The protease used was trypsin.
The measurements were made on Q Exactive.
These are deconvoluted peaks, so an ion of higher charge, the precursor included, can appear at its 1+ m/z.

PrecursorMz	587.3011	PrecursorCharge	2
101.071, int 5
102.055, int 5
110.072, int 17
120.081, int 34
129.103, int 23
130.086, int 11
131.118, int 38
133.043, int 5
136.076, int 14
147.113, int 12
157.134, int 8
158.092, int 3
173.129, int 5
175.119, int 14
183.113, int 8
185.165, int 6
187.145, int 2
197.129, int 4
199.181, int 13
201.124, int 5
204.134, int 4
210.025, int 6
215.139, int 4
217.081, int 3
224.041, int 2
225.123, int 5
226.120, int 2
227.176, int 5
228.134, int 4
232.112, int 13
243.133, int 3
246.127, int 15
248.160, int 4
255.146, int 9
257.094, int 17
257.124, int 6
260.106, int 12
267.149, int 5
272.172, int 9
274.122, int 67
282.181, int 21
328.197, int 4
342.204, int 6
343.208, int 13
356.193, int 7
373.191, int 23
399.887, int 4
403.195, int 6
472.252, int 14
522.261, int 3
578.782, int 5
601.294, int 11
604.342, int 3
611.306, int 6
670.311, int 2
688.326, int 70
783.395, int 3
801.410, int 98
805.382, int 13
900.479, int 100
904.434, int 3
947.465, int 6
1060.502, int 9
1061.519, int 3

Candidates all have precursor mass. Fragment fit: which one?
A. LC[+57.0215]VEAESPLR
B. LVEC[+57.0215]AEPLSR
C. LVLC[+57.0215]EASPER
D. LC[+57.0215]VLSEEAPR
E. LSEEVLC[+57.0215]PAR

It is D, LC[+57.0215]VLSEEAPR. Matched b and y ions by option: 6 for A, 3 for B, 3 for C, 11 for D and 4 for E.

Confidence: high, 99%
Identified fragments: y(1) 175.12; y(2) 272.17; y(3) 343.21; y(4) 472.25; y(5) 601.29; y(6) 688.33; y(7) 801.41; y(8) 900.48; y(9) 1060.50; b(2) 274.12; b(3) 373.19; y(1)-NH3 158.09; y(2)-NH3 255.15; y(6)-H2O 670.31; y(7)-H2O 783.40; a(2) 246.13; parent-NH3 2+ 578.78; int(LS-CO) 173.13; int(LS-H2O) 183.11; int(LS) 201.12; int(SE) 217.08; int(C[+57.0215]V-CO) 232.11; int(C[+57.0215]V) 260.11; imm E 102.06; imm C(cam) 133.04